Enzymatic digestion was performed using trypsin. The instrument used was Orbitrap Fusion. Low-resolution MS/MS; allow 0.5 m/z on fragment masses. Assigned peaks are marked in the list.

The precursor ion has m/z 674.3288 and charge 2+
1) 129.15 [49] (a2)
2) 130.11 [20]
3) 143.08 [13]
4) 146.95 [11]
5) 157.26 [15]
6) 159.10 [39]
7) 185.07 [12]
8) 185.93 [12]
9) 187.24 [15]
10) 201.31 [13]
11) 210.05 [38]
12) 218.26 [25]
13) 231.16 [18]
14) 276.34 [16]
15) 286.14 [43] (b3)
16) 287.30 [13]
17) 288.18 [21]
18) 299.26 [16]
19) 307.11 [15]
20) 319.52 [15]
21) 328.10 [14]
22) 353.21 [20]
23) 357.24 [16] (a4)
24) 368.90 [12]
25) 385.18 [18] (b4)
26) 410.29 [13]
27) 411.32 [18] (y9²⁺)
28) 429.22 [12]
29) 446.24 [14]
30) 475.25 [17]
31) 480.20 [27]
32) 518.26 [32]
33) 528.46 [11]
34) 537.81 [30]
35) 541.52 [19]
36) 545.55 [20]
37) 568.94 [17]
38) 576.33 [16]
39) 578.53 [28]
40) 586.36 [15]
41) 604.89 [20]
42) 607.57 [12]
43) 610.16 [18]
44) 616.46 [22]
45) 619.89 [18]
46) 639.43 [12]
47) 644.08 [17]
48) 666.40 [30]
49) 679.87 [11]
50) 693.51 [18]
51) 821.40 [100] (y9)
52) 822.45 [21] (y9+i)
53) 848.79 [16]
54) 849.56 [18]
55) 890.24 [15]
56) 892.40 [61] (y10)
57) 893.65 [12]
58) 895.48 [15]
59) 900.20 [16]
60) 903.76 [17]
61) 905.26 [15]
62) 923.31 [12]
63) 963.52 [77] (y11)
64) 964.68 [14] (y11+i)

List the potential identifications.
- GVEVAAGASSGGETR (0.99)

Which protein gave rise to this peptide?
Tumor necrosis factor receptor superfamily member 19L (RELT, Q969Z4), residues 131 to 145.

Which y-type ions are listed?
y9, y10 and y11.

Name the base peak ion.
The peak at m/z 821.40 belongs to y9, i.e. the last 9 residues (GASSGGETR), charge 1+.